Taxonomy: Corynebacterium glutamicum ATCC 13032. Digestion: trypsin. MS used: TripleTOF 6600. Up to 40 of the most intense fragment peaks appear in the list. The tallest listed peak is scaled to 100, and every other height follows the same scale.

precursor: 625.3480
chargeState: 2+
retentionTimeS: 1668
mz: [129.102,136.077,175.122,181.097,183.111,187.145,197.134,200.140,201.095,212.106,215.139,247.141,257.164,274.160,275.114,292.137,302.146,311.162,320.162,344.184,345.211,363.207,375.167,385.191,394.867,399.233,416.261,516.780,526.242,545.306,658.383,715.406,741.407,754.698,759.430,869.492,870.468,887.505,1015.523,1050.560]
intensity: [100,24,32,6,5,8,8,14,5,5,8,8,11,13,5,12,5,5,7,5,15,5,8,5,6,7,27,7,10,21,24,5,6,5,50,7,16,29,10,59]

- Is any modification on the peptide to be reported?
  No, none to report.

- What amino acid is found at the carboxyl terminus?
  It is arginine (R).

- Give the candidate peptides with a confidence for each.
  AKYQTIEAAVR
Estimated probability: 99%

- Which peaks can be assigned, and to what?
    136.077 immonium Y
  175.122 y1
  183.111 b2-NH3
  187.145 int TI-CO
  200.140 b2
  215.139 int TI
  257.164 y2-NH3
  344.184 int TIE
  363.207 b3
  399.233 y4-NH3
  416.261 y4
  516.780 y9-H2O++
  545.306 y5
  658.383 y6
  759.430 y7
  869.492 y8-H2O
  870.468 y8-NH3
  887.505 y8
  1050.560 y9

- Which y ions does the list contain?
  y1, y4, y5, y6, y7, y8 and y9.

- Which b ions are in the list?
  b2 and b3.

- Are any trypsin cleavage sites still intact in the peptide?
  The number of missed sites is 1: after K2.